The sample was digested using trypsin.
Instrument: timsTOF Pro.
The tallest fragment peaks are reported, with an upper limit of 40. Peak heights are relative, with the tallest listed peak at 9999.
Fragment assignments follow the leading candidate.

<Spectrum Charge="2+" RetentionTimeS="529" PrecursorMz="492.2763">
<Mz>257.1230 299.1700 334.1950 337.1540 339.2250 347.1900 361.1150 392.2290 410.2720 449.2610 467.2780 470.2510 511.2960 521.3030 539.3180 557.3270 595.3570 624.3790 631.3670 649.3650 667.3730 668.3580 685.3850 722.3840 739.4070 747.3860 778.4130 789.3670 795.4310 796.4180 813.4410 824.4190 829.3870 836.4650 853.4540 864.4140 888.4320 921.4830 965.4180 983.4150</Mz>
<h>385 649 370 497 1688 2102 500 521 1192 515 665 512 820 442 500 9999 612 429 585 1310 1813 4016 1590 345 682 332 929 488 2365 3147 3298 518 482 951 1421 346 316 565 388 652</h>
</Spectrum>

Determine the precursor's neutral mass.
In daltons, 982.538, from (m/z − 1.00728) × 2.

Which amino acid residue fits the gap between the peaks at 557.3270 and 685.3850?
Here the gap is 128.0580, a match for glutamine (Q) with its residue mass of 128.0586.

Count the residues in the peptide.
9 residues.

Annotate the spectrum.
347.1900 -> y_3 +KAE, 557.3270 -> y_5 +PI, 685.3850 -> y_6 +Q, 813.4410 -> y_7 +Q, 299.1700 -> b_3 +AVQ, 539.3180 -> y_5-H2O, 667.3730 -> y_6-H2O, 668.3580 -> y_6-NH3, 795.4310 -> y_7-H2O, 796.4180 -> y_7-NH3, 257.1230 -> int QQ, 410.2720 -> int PIKA

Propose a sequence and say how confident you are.
AVQQPIKAE
Assignment confidence: confident
Runners-up: nothing close

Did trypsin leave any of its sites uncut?
The sequence shows 1: after K7.

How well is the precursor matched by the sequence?
The m/z calculates to 492.2796, so the error is -6.8 ppm.

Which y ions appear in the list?
y3, y5, y6 and y7.

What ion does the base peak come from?
The signal at m/z 557.3270 is annotated y_5: the last 5 residues (PIKAE), charge 1+.